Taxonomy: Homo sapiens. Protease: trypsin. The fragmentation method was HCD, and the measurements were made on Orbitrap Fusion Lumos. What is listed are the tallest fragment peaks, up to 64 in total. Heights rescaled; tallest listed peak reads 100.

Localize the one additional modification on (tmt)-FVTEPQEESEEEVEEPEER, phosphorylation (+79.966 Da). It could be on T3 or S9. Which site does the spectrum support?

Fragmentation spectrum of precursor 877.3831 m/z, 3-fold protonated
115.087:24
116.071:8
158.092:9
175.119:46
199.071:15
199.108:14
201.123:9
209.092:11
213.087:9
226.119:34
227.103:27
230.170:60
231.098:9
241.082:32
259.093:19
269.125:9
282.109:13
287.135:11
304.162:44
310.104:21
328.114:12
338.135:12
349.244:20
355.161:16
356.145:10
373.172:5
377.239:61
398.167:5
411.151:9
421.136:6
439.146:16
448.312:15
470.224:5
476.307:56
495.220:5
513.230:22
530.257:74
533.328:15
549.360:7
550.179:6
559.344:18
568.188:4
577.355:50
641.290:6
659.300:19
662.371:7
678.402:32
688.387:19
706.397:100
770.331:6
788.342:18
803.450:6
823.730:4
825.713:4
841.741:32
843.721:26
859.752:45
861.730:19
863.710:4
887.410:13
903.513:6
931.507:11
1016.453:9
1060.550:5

S9, not T3, is consistent with b3 at 577.355, b4 at 706.397 and b6 at 931.507. The modification is placed on S9, which gives (tmt)-FVTEPQEES(ph)EEEVEEPEER.

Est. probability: 99%
Identified fragments:
158.092	y1-NH3
175.119	y1
199.108	internal EP-CO
201.123	internal VT
209.092	internal EP-H2O
213.087	internal TE-H2O
226.119	internal PQ
227.103	internal EP
230.170	tag ion
231.098	internal TE
241.082	internal EE-H2O
259.093	internal EE
287.135	y2-NH3
304.162	y2
338.135	internal EEP-H2O
349.244	a1
355.161	internal EPQ
356.145	internal EEP
377.239	b1
448.312	a2
476.307	b2
513.230	y4-NH3
530.257	y4
549.360	a3
559.344	b3-H2O
577.355	b3
641.290	y5-H2O
659.300	y5
678.402	a4
688.387	b4-H2O
706.397	b4
770.331	y6-H2O
788.342	y6
803.450	b5
887.410	y7
903.513	a6
931.507	b6
1016.453	y8
1060.550	b7